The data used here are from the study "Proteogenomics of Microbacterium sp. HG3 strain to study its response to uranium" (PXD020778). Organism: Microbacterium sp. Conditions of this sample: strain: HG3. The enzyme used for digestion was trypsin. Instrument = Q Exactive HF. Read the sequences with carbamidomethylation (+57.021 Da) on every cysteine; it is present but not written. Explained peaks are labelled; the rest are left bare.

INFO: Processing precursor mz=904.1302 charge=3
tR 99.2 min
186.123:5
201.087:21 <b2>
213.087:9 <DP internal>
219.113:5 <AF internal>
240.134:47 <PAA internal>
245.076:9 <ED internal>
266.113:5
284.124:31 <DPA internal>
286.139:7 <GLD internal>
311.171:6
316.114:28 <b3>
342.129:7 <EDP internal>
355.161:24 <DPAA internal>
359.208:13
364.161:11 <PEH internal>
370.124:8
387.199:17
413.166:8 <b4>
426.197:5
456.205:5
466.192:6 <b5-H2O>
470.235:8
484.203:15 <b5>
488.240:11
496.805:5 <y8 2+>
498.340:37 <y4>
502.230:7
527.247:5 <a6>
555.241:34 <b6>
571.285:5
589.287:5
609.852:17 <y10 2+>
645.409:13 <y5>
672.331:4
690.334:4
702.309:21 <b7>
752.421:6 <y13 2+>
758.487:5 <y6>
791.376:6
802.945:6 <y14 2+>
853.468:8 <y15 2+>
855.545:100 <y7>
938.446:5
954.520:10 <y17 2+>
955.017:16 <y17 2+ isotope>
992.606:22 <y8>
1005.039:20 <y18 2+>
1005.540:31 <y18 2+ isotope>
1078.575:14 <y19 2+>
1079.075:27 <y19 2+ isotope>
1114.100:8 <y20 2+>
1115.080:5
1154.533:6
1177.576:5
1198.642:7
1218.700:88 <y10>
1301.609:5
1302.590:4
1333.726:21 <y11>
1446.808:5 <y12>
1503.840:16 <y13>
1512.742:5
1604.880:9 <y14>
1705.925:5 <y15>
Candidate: AEDPAAFTTTTTGLDPEHPLFPLIR, probability 0.99
Mods: none; Elemental formula: C123H188N30O39; Precursor mass error: +1.4 ppm; Bond coverage: 18 of 24; Precursor neutral mass: 2709.369 Da; Residues whose order the peaks leave open: A1-E2, P16-E17, P22-R25